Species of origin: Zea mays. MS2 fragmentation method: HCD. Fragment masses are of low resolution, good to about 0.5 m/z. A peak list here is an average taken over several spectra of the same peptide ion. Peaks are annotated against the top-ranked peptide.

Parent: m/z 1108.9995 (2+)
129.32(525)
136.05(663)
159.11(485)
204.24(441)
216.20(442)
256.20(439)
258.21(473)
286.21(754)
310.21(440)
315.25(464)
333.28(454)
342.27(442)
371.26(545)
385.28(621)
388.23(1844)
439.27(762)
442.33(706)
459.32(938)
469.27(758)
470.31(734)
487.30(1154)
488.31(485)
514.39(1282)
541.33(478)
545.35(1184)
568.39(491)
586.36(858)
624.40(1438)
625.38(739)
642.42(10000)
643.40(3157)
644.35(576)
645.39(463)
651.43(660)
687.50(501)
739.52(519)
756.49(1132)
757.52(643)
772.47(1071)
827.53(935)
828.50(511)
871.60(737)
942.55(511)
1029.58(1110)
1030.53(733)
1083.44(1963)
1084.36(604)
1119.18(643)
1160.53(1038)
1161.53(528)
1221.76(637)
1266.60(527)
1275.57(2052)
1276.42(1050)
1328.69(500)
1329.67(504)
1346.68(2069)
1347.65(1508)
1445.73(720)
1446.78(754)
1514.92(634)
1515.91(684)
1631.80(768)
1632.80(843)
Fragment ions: y2 at 204.24 | y3 at 333.28 | y5 at 545.35 | y6 at 642.42 | y7 at 756.49 | y8 at 827.53 | y9 at 942.55 | y10 at 1029.58 | y11 at 1160.53 | y12 at 1346.68 | y13 at 1445.73 | y14 at 1631.80 | b4 at 388.23 | b5 at 487.30 | b6 at 586.36 | b7 at 772.47 | b8 at 871.60 | b11 at 1275.57 | y3-18 at 315.25 | y6-18 at 624.40 | y7-17 at 739.52 | y12-18 at 1328.69 | y12-17 at 1329.67 | b4-17 at 371.26 | b5-18 at 469.27 | b6-18 at 568.39 | a5 at 459.32 | Imm-W at 159.11 | b5 iso1 at 488.31 | y6 iso1 at 643.40 | y7 iso1 at 757.52 | y8 iso1 at 828.50 | y10 iso1 at 1030.53 | y11 iso1 at 1161.53 | b11 iso1 at 1276.42 | y12 iso1 at 1347.65 | y13 iso1 at 1446.78 | y14 iso1 at 1632.80
ID: DSQGVVWVWMSDANPPDEGK
Confidence in the match: high
Mods: none | Elemental formula: C97H141N25O33S | Monoisotopic mass: 2215.9844 Da